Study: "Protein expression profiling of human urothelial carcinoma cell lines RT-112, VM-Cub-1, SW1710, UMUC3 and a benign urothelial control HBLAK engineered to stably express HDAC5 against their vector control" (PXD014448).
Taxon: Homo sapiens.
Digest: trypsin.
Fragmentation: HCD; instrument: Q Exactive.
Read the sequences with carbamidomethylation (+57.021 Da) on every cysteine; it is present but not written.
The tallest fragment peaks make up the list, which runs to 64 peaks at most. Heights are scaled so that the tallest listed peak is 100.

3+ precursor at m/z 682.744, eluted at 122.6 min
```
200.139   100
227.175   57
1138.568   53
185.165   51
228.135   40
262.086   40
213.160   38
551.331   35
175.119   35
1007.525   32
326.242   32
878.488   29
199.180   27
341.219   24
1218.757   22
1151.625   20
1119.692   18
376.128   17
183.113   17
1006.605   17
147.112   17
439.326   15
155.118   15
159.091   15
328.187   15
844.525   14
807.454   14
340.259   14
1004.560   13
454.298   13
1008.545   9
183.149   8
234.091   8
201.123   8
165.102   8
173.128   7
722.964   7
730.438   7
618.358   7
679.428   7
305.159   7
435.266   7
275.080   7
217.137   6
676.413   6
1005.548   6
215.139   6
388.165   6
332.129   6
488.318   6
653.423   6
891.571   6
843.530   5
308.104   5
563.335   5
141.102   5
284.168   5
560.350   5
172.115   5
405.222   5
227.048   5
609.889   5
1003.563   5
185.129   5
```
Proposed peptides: {"TCNLILIVLDVLKPLGHK": 0.99}
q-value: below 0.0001 | Source protein: Developmentally-regulated GTP-binding protein 1 (DRG1, Q9Y295) | Location: 141-158 | Taxon: Homo sapiens | Residues whose order the peaks leave open: T1-C2, V11-L12, P14-G16
Annotated peaks:
- 147.112: y1
- 284.168: y2
- 551.331: y5
- 679.428: y6
- 891.571: y8
- 1006.605: y9
- 1119.692: y10
- 560.350: y10++
- 1218.757: y11
- 609.889: y11++
- 722.964: y13++
- 262.086: b2
- 376.128: b3
- 844.525: b15-H2O++
- 234.091: a2
- 326.242: int LIV
- 328.187: int VLD
- 340.259: int LIL
- 341.219: int NLI
- 388.165: int CNL
- 405.222: int PLGH
- 439.326: int ILIV